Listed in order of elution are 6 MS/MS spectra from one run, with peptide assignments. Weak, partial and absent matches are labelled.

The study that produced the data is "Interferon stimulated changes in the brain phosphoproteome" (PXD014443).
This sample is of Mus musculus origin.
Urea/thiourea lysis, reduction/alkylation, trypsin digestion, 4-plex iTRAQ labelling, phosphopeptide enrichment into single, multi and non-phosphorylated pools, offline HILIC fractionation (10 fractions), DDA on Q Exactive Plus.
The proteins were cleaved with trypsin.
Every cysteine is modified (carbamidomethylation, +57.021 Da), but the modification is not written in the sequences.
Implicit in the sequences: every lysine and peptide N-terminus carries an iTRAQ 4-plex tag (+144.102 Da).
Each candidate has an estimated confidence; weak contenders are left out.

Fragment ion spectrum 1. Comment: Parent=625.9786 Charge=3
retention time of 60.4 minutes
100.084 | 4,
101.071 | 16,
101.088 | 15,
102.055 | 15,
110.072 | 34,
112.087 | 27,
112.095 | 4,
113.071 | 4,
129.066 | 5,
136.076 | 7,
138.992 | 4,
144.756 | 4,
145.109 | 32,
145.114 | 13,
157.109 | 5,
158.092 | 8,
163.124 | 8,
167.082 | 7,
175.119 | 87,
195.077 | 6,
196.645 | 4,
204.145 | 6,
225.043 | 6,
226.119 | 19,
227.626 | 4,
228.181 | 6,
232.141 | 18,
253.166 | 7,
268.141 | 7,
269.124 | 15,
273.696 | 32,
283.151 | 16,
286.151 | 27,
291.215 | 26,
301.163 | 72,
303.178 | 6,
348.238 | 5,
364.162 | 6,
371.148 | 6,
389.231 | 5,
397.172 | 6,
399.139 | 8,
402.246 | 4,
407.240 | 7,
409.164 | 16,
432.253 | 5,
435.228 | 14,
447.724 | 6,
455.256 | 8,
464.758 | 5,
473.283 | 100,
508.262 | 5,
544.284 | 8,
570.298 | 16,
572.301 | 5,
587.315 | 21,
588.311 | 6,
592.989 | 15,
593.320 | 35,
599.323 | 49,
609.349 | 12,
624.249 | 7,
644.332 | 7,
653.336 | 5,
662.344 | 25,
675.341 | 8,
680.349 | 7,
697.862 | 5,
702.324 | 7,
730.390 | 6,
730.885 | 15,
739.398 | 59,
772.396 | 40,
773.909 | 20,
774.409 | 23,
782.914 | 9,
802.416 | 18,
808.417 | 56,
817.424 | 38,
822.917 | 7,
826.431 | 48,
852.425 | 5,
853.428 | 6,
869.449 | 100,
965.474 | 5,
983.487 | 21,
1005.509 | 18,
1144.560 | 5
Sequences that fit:
1. SS(ph)PQIRNPPSDAVQR - 99%
Mass error: +1.0 ppm | Share of listed intensity explained: 58% | Organism: Mus musculus
Peak assignments: 101.07 imm Q, 112.09 imm R-NH3, 145.11 intact tag, 157.11 y1-H2O, 158.09 y1-NH3, 175.12 y1, 204.15 a1, 226.12 internal-PQ, 232.14 b1, 286.15 y2-NH3, 301.16 b2-H3PO4, 303.18 y2, 371.15 a2, 397.17 internal-PPSD, 399.14 b2, 402.25 y3, 435.23 y8++, 455.26 b7-H3PO4++, 473.28 y4, 570.30 y10++, 588.31 y5, 593.32 prec-H3PO4+++, 609.35 internal-PQIRN, 624.25 b4, 653.34 b11-H3PO4++, 675.34 y6, 702.32 b11++, 730.39 y13-H2O++, 730.89 y13-NH3++, 739.40 y13++, 772.40 y7, 773.91 y14-H3PO4++, 774.41 y14-H3PO4++ 13C, 802.42 b14-H3PO4++, 852.43 y8-NH3, 869.45 y8, 965.47 y9-H2O, 983.49 y9

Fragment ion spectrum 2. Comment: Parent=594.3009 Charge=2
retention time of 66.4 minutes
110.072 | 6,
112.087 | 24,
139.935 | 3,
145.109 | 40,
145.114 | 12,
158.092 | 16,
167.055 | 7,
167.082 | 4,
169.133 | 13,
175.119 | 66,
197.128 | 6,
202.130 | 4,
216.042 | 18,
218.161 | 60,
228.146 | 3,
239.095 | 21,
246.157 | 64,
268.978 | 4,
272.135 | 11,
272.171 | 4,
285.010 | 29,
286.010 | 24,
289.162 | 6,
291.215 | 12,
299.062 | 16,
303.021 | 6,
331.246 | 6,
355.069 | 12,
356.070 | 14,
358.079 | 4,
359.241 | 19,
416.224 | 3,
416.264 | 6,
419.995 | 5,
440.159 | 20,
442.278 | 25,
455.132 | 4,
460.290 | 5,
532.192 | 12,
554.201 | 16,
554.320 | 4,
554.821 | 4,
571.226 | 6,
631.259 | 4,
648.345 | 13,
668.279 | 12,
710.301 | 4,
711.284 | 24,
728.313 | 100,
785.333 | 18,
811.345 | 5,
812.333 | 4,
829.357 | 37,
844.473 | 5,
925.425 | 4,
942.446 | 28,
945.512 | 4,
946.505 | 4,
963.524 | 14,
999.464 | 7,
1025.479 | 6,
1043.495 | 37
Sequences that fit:
1. TITPVY(ph)NR - 99%
Mass error: +0.3 ppm | Share of listed intensity explained: 65% | Organism: Mus musculus
Peak assignments: 112.09 imm R-NH3, 145.11 intact tag, 158.09 y1-NH3, 169.13 internal-PV-CO, 175.12 y1, 197.13 internal-PV, 216.04 imm Y(ph), 218.16 a1, 246.16 b1, 272.14 y2-NH3, 289.16 y2, 331.25 a2, 358.08 internal-Y(ph)N, 359.24 b2, 440.16 internal-PVY(ph), 442.28 b3-H2O, 460.29 b3, 532.19 y3, 554.20 internal-PVY(ph)N, 631.26 y4, 711.28 y5-NH3, 728.31 y5, 811.35 y6-H2O, 812.33 y6-NH3, 829.36 y6, 925.43 y7-NH3, 942.45 y7

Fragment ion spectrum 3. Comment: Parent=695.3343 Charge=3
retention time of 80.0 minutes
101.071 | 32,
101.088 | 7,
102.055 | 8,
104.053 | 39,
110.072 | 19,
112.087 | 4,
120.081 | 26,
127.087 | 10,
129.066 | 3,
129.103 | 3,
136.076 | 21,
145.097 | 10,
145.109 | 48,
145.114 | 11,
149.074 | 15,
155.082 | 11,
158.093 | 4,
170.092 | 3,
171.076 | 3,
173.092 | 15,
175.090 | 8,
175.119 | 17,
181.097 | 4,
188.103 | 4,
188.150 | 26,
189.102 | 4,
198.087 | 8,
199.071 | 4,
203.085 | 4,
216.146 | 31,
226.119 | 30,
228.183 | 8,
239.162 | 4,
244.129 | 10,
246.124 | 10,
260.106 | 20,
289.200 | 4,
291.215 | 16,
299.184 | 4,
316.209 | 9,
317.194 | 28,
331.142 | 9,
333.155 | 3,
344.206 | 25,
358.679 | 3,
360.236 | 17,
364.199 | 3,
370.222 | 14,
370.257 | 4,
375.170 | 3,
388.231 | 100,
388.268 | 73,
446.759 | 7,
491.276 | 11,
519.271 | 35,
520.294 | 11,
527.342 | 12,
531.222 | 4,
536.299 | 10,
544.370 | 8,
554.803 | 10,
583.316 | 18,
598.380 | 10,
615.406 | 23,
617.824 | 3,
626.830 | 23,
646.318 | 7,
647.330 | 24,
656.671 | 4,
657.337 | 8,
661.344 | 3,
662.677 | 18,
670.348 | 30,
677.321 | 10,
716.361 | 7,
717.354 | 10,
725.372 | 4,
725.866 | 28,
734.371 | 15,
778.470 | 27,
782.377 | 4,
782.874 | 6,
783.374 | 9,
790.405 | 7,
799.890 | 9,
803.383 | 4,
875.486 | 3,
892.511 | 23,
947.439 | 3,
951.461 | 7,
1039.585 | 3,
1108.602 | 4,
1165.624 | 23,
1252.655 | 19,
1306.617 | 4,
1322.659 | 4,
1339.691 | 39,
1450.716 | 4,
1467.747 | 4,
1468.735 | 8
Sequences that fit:
1. ATAMQSSGS(ph)FNYARPK - 99%
Mass error: +0.4 ppm | Share of listed intensity explained: 70% | Organism: Mus musculus
Peak assignments: 101.07 imm Q, 104.05 imm M, 112.09 imm R-NH3, 120.08 imm F, 136.08 imm Y, 145.10 internal-TA-CO, 145.11 intact tag, 155.08 internal-TA-H2O, 173.09 internal-TA, 175.09 internal-AM-CO, 188.15 a1, 203.09 internal-AM, 216.15 b1, 260.11 internal-MQ, 289.20 a2, 291.22 y1, 299.18 b2-H2O, 317.19 b2, 331.14 internal-AMQ, 360.24 a3, 370.22 b3-H2O, 370.26 y2-H2O, 388.23 b3, 388.27 y2, 446.76 y6++, 491.28 a4, 519.27 b4, 520.29 y7++, 527.34 y3-NH3, 544.37 y3, 554.80 y8-H3PO4++, 583.32 y9-H3PO4++, 598.38 y4-NH3, 615.41 y4, 626.83 y10-H3PO4++, 647.33 b5, 662.68 prec-H3PO4+++, 670.35 y11-H3PO4++, 778.47 y5, 803.38 b7-H2O, 875.49 y6-NH3, 892.51 y6, 947.44 b9-H3PO4, 1039.59 y7, 1108.60 y8-H3PO4, 1165.62 y9-H3PO4, 1252.66 y10-H3PO4, 1339.69 y11-H3PO4, 1467.75 y12-H3PO4

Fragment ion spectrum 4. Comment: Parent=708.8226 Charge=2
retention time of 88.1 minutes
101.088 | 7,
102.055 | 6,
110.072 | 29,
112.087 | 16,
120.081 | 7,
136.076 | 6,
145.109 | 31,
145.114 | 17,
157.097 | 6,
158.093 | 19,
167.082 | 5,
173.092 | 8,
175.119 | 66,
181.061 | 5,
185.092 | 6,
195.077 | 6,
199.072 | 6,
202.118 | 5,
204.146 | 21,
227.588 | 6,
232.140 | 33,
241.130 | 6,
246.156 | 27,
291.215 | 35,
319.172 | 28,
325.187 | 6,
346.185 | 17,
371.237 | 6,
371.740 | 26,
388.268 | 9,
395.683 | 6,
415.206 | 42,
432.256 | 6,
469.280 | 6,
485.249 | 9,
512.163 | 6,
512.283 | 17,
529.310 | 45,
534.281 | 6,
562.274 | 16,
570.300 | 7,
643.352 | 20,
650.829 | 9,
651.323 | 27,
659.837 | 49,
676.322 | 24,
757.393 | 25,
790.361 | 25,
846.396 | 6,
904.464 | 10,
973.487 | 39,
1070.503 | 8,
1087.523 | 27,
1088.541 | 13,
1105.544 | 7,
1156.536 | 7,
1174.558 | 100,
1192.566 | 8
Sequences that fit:
1. SNS(ph)FNNPLGSR - 99%
Mass error: -0.7 ppm | Share of listed intensity explained: 57% | Organism: Mus musculus
Peak assignments: 112.09 imm R-NH3, 120.08 imm F, 145.11 intact tag, 158.09 y1-NH3, 175.12 y1, 204.15 a1, 232.14 b1, 319.17 y3, 325.19 internal-NPL, 346.19 b2, 415.21 b3-H3PO4, 432.26 y4, 512.28 y5-NH3, 529.31 y5, 562.27 b4-H3PO4, 643.35 y6, 659.84 prec-H3PO4++, 676.32 b5-H3PO4, 757.39 y7, 790.36 b6-H3PO4, 904.46 y8, 973.49 y9-H3PO4, 1087.52 y10-H3PO4

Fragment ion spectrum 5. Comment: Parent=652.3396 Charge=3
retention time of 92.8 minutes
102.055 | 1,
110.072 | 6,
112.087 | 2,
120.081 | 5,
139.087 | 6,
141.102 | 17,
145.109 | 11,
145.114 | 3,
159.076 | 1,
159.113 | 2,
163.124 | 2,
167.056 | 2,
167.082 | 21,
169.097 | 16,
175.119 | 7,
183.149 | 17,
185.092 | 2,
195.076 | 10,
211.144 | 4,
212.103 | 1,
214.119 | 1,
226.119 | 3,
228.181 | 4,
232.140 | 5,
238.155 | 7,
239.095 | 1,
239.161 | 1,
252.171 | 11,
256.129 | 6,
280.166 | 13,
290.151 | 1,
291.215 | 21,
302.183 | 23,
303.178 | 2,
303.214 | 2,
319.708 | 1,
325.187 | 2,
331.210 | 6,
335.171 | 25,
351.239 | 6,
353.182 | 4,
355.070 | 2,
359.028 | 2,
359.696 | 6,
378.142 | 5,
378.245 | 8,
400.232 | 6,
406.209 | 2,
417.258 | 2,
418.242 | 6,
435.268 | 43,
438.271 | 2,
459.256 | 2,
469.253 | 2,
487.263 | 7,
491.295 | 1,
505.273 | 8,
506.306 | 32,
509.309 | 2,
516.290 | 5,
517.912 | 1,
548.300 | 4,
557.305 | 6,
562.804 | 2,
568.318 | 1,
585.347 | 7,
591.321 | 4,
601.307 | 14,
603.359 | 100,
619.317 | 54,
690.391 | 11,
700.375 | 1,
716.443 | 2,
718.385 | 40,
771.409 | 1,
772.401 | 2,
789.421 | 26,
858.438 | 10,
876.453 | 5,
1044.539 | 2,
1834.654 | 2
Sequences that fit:
1. SVSSNVASVS(ph)PIPAGSK - 99%
Mass error: -2.4 ppm | Share of listed intensity explained: 73% | Organism: Mus musculus
Peak assignments: 141.10 internal-PA-CO, 145.11 intact tag, 159.08 internal-AS, 169.10 internal-PA, 183.15 internal-PI-CO, 211.14 internal-PI, 214.12 internal-NV, 226.12 internal-PAG, 232.14 b1, 291.22 y1, 302.18 y5++, 303.21 a2, 331.21 b2, 378.14 internal-S(ph)PI, 378.25 y2, 400.23 b3-H2O, 417.26 y3-H2O, 418.24 b3, 435.27 y3, 487.26 b4-H2O, 491.30 y9-H3PO4++, 505.27 b4, 506.31 y4, 585.35 y5-H2O, 591.32 a5, 601.31 b5-H2O, 603.36 y5, 619.32 b5, 690.39 a6, 700.38 b6-H2O, 716.44 y6, 718.39 b6, 771.41 b7-H2O, 772.40 b7-NH3, 789.42 b7, 858.44 b8-H2O, 876.45 b8, 1044.54 b10-H3PO4

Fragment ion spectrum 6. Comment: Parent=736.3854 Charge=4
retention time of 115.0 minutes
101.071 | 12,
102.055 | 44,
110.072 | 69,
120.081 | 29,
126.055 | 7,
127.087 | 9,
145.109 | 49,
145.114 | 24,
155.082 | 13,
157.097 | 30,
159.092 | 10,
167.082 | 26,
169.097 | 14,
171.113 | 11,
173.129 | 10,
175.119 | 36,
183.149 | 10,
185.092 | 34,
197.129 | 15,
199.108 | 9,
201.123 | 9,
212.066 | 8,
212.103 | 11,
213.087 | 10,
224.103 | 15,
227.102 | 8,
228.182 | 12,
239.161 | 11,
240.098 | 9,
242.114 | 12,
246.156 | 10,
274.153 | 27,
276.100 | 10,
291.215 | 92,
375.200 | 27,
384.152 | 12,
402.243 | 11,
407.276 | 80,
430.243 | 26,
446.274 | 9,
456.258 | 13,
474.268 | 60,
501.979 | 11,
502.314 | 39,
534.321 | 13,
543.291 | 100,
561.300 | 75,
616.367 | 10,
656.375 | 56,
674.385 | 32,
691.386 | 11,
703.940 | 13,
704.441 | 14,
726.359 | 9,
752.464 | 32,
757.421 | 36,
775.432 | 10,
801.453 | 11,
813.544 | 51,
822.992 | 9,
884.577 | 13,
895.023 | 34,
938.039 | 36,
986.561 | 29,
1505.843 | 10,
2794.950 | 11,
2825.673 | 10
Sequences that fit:
1. ETVSLTPSGSAS(ph)PPSLRAS(ph)PGVIRK - 65%
2. ETVSLTPSGSAS(ph)PPS(ph)LRASPGVIRK - 25%
Positional isomers that this scan does not fully resolve.
Organism: Mus musculus
Peak assignments for the leading candidate: 102.06 imm E, 127.09 internal-PG-CO, 145.11 intact tag, 155.08 internal-PG, 157.10 internal-GV, 167.08 internal-PS-H2O, 171.11 internal-TP-CO, 173.13 internal-TV-CO, 185.09 internal-PS, 199.11 internal-TP, 201.12 internal-TV, 224.10 internal-PSG-H2O, 242.11 internal-PSG, 246.16 a1, 274.15 b1, 291.22 y1, 375.20 b2, 407.28 y6++, 446.27 a3, 456.26 b3-H2O, 474.27 b3, 543.29 b4-H2O, 561.30 b4, 656.38 b5-H2O, 674.39 b5, 703.94 y12-H3PO4++, 704.44 y12-H3PO4++ 13C, 752.46 y13-H3PO4++, 757.42 b6-H2O, 775.43 b6, 801.45 y13++, 813.54 y6